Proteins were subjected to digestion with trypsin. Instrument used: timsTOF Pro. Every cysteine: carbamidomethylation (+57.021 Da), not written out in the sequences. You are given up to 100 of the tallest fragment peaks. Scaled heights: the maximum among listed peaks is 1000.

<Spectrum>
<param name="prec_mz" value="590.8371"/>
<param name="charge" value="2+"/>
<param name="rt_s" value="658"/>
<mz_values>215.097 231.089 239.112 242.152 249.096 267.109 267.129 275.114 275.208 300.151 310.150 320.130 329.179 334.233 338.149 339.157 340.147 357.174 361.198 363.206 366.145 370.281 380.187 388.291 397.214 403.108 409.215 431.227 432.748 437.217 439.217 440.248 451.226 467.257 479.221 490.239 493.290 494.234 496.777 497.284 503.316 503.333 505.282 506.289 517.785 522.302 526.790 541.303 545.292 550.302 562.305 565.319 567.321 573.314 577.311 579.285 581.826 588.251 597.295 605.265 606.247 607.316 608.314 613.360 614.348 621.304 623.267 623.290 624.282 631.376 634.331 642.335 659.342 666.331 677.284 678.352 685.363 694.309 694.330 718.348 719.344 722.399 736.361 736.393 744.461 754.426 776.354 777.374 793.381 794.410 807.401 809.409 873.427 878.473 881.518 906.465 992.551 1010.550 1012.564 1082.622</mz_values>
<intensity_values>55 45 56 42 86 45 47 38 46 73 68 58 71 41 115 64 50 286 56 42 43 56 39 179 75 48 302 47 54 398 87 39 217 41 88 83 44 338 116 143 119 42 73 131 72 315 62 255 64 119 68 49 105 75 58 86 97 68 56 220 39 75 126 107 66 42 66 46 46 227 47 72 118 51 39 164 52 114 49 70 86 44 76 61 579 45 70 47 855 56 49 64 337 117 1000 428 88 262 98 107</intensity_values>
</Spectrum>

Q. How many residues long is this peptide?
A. 10 amino acid residues.

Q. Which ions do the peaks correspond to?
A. [(275.208, "y2 +KK"), (388.291, "y3 +L"), (503.316, "y4 +D"), (631.376, "y5 +Q"), (744.461, "y6 +L"), (881.518, "y7 +H"), (1010.550, "y8 +E"), (541.303, "y9++ +A"), (300.151, "b3 +VAE"), (437.217, "b4 +H"), (550.302, "b5 +L"), (678.352, "b6 +Q"), (793.381, "b7 +D"), (906.465, "b8 +L"), (517.785, "b9++ +K"), (370.281, "y3-H2O"), (613.360, "y5-H2O"), (614.348, "y5-NH3"), (432.748, "y7-NH3++"), (992.551, "y8-H2O"), (496.777, "y8-H2O++"), (776.354, "b7-NH3"), (522.302, "a5"), (878.473, "a8"), (581.826, "precursor-H2O++"), (239.112, "internal EH-CO"), (249.096, "internal EH-H2O"), (267.109, "internal EH"), (357.174, "internal LQD"), (451.226, "internal AEHL"), (494.234, "internal HLQD")]

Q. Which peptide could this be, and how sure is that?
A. {"VAEHLQDLKK": "99%"}